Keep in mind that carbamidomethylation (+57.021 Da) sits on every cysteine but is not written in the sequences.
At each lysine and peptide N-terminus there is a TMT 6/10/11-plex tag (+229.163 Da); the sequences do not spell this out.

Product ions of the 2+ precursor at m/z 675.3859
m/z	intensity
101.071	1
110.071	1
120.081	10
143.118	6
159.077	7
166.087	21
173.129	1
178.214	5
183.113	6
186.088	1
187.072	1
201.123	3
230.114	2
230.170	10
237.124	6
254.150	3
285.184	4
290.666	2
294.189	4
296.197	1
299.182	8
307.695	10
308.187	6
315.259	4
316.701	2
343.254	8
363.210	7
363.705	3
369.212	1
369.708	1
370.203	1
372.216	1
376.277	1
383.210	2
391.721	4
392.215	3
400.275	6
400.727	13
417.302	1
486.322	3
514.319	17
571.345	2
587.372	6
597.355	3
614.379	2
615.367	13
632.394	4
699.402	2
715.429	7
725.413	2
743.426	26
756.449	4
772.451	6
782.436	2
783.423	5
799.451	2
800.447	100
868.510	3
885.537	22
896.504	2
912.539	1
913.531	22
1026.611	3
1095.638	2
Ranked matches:
  LGNTQGIISAF, very high
Formula: C58[13C]4H101N14[15N]O18
Theoretical neutral mass: 1348.7554 Da
Error: +1.4 ppm
Cleavages seen: 10 of 10
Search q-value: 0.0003
Protein: ATP synthase peripheral stalk subunit OSCP, mitochondrial (Atp5po, Q9DB20)
Position in protein: 118-128
Termini: one end was not made by the enzyme
Order not shown by the fragments: none
Ion assignments:
101.071	1	immonium Q
110.071	1	?
120.081	10	immonium F
143.118	6	?
159.077	7	int. SA
166.087	21	y1
173.129	1	int. IS-CO
178.214	5	?
183.113	6	int. IS-H2O
186.088	1	int. QG
187.072	1	?
201.123	3	int. IS
230.114	2	int. TQ
230.170	10	whole tag
237.124	6	y2
254.150	3	?
285.184	4	?
290.666	2	?
294.189	4	?
296.197	1	?
299.182	8	?
307.695	10	?
308.187	6	?
315.259	4	a1
316.701	2	?
343.254	8	b1
363.210	7	?
363.705	3	?
369.212	1	?
369.708	1	?
370.203	1	?
372.216	1	?
376.277	1	?
383.210	2	?
391.721	4	?
392.215	3	?
400.275	6	b2
400.727	13	?
417.302	1	?
486.322	3	a3
514.319	17	b3
571.345	2	?
587.372	6	a4
597.355	3	b4-H2O
614.379	2	?
615.367	13	b4
632.394	4	?
699.402	2	?
715.429	7	a5
725.413	2	b5-H2O
743.426	26	b5
756.449	4	?
772.451	6	a6
782.436	2	b6-H2O
783.423	5	b6-NH3
799.451	2	?
800.447	100	b6
868.510	3	?
885.537	22	a7
896.504	2	b7-NH3
912.539	1	?
913.531	22	b7
1026.611	3	b8
1095.638	2	b9-H2O

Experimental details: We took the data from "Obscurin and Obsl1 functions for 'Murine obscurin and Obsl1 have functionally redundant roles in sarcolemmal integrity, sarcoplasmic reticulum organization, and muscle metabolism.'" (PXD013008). organism=Mus musculus. Experimental condition: run type: fraction series; material: soleus muscle. For digestion, trypsin was used. Data were collected with HCD fragmentation on LTQ Orbitrap Elite.